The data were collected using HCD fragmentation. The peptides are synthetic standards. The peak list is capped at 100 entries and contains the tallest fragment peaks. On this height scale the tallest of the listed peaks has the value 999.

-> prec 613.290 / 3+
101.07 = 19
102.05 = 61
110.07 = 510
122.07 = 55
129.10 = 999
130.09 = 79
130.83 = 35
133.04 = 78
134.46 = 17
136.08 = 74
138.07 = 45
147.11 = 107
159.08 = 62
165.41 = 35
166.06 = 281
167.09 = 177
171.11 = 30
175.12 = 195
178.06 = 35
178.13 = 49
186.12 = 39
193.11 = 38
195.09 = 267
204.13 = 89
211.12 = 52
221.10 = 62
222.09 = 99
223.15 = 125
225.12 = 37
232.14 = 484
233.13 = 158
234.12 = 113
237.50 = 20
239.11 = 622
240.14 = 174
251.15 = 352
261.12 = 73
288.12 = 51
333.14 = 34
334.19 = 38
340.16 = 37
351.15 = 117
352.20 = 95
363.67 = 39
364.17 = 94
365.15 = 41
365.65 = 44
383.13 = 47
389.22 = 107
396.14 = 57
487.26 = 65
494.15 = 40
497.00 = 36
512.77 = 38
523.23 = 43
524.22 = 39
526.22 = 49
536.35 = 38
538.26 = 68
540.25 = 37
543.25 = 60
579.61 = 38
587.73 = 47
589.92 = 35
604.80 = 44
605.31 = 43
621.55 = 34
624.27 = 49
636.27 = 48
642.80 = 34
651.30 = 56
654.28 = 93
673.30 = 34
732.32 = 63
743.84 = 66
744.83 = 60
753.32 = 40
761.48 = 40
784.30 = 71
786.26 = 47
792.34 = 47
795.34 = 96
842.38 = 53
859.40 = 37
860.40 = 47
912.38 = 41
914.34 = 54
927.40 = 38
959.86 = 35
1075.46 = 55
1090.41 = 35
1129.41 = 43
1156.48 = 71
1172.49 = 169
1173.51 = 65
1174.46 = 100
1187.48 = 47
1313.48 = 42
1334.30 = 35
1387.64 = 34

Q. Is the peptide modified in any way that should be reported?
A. Yes. What should be reported: carbamidomethylation on C10 and carbamidomethylation on C13.

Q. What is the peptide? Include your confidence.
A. THIGEKPYKC(+57.02)TSC(+57.02)EK (confidence 99%)

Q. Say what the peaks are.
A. y1-H2O 129.10 | b2 239.11 | imm(H) 110.07 | y9 1172.49 | y1 147.11 | int. KPY 389.22 | b3 352.20 | y1-NH3 130.09 | imm(C(cam)) 133.04 | imm(Y) 136.08 | y6 784.30 | b5 538.26 | y12²⁺ 743.84 | b2-H2O 221.10 | imm(E) 102.05 | y8 1075.46 | a2 211.12 | y5 624.27 | y14-NH3²⁺ 860.40 | y7 912.38 | b3-H2O 334.19

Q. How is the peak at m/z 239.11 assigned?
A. Identity of m/z 239.11: b2 - the first 2 residues (TH), charge 1+.

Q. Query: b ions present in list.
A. b2, b3 and b5.

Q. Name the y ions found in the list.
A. y1, y5, y6, y7, y8, y9 and y12.